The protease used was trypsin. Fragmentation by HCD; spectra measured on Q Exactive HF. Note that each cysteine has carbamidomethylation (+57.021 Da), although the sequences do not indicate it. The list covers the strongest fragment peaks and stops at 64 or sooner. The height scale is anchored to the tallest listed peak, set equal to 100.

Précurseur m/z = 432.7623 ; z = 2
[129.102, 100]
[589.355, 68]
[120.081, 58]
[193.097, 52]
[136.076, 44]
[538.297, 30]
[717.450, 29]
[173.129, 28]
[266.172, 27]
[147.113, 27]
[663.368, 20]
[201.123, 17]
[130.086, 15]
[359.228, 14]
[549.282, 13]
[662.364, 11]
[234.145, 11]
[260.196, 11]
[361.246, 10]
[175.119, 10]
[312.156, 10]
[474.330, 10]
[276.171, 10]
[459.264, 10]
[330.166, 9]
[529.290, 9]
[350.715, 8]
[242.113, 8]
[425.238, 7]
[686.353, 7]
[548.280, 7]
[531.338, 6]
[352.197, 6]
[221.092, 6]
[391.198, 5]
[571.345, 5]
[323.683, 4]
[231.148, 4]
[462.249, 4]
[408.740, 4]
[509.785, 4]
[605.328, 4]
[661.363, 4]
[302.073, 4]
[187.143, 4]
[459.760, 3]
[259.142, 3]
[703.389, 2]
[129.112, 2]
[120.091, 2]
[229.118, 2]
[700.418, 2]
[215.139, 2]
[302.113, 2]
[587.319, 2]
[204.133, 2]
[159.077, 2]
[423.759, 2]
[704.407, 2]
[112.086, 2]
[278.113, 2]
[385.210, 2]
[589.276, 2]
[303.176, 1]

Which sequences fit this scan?
#1 FKDLTIK, 0.99

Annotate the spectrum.
120.081 = imm. F | 129.102 = y1-H2O+ | 130.086 = y1-NH3+ | 147.113 = y1+ | 259.142 = b2-NH3+ | 260.196 = y2+ | 276.171 = b2+ | 312.156 = DLT-H2O internal | 330.166 = DLT internal | 350.715 = y6-NH3++ | 359.228 = y6++ | 361.246 = y3+ | 391.198 = b3+ | 423.759 = p-H2O++ | 474.330 = y4+ | 571.345 = y5-H2O+ | 587.319 = b5-H2O+ | 589.355 = y5+ | 605.328 = b5+ | 700.418 = y6-NH3+ | 717.450 = y6+

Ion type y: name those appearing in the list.
y1, y2, y3, y4, y5 and y6.

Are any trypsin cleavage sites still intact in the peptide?
The chain stayed uncut after K2, which makes 1.